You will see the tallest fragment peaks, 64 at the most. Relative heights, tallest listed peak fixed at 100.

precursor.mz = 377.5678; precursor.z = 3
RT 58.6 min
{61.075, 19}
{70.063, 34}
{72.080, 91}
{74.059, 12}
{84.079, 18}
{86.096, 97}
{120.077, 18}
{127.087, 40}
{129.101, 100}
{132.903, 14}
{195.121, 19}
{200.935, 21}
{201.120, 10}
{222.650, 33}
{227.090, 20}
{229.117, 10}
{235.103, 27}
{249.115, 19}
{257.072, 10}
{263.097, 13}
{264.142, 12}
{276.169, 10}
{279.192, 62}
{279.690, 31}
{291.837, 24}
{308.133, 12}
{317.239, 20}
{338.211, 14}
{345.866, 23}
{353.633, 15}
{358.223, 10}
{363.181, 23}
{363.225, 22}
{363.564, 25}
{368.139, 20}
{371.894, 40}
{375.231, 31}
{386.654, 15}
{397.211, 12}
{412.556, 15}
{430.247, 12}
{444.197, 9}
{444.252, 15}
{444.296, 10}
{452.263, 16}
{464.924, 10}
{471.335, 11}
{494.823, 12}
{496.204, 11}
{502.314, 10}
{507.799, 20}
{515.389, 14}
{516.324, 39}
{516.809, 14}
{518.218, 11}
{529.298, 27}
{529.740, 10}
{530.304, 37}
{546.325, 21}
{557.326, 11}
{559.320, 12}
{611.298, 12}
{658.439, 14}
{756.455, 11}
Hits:
* VKFPIK(+43.01)LDK - uncertain
* VKFPIKLDK(+43.01) - uncertain
Source protein: Polyphenol oxidase (L484_012127, W9S222)
Interpreted peaks (first sequence):
{61.075, 19} (?)
{70.063, 34} (immonium P)
{72.080, 91} (immonium V)
{74.059, 12} (y1²⁺)
{84.079, 18} (immonium K-NH3)
{86.096, 97} (immonium L/I)
{120.077, 18} (?)
{127.087, 40} (?)
{129.101, 100} (y1-H2O)
{132.903, 14} (?)
{195.121, 19} (?)
{200.935, 21} (?)
{201.120, 10} (?)
{222.650, 33} (?)
{227.090, 20} (?)
{229.117, 10} (?)
{235.103, 27} (?)
{249.115, 19} (?)
{257.072, 10} (?)
{263.097, 13} (?)
{264.142, 12} (?)
{276.169, 10} (?)
{279.192, 62} (?)
{279.690, 31} (?)
{291.837, 24} (?)
{308.133, 12} (?)
{317.239, 20} (?)
{338.211, 14} (?)
{345.866, 23} (?)
{353.633, 15} (?)
{358.223, 10} (?)
{363.181, 23} (?)
{363.225, 22} (?)
{363.564, 25} (?)
{368.139, 20} (?)
{371.894, 40} (precursor-NH3³⁺)
{375.231, 31} (y3)
{386.654, 15} (?)
{397.211, 12} (?)
{412.556, 15} (?)
{430.247, 12} (?)
{444.197, 9} (?)
{444.252, 15} (?)
{444.296, 10} (?)
{452.263, 16} (y7²⁺)
{464.924, 10} (?)
{471.335, 11} (?)
{494.823, 12} (?)
{496.204, 11} (?)
{502.314, 10} (?)
{507.799, 20} (y8-NH3²⁺)
{515.389, 14} (?)
{516.324, 39} (y8²⁺)
{516.809, 14} (?)
{518.218, 11} (?)
{529.298, 27} (y4-NH3)
{529.740, 10} (?)
{530.304, 37} (?)
{546.325, 21} (y4)
{557.326, 11} (?)
{559.320, 12} (?)
{611.298, 12} (?)
{658.439, 14} (?)
{756.455, 11} (y6)

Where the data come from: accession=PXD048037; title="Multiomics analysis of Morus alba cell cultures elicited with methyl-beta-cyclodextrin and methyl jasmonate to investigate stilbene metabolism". Sample from Morus alba. Sample details: material: suspension culture cells; extract: total protein, phenol extraction, tryptic digest. Cleaved with trypsin. The measurements used 6550 iFunnel Q-TOF LC/MS as the mass spectrometer and CID for fragmentation.